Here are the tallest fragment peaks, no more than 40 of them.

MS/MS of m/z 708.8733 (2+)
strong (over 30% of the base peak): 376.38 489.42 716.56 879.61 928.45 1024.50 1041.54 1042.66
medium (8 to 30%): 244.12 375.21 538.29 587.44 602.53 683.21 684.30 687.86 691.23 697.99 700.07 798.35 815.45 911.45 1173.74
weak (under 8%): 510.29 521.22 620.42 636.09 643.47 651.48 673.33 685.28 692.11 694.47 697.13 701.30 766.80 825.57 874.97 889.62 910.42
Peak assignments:
y1 +K[TMT6plex]	376.38
y2 +L	489.42
y3 +L	602.53
y4 +N	716.56
y5 +Y	879.61
y6 +Y	1042.66
y7 +M	1173.74
y7++	587.44
y8++ +Q	651.48
b2 +DQ	244.12
b3 +M	375.21
b4 +Y	538.29
b5 +Y	701.30
b6 +N	815.45
b7 +L	928.45
b8 +L	1041.54
b4-NH3	521.22
b5-H2O	683.21
b5-NH3	684.30
b6-NH3	798.35
b7-H2O	910.42
b7-NH3	911.45
b8-NH3	1024.50
a4	510.29
a5	673.33
prec-H2O++	700.07
b5-NH3 13C	685.28
First choice: DQMYYNLLK[TMT6plex], probability 99%
Formula: C62[13C]4H102N13[15N]O18S; Theoretical neutral mass: 1415.7322 Da; Error: -0.1 ppm; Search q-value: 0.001; Precursor neutral mass: 1415.732 Da; Residues whose order the peaks leave open: none

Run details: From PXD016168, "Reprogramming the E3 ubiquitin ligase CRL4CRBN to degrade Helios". The sample is from Homo sapiens. Conditions of this sample: run type: fraction series; strain: Jurkat; material: cells; health: T-cell acute lymphoblastic leukemia cell line; time: 4 hours; tmt channels: vehicle (DMSO) x3, ALV1 1 µM, ALV2 1 µM; fraction: 22. The protease here was trypsin. Acquired on Orbitrap Fusion Lumos with CID. Expect fragment mass errors of up to 0.5 m/z.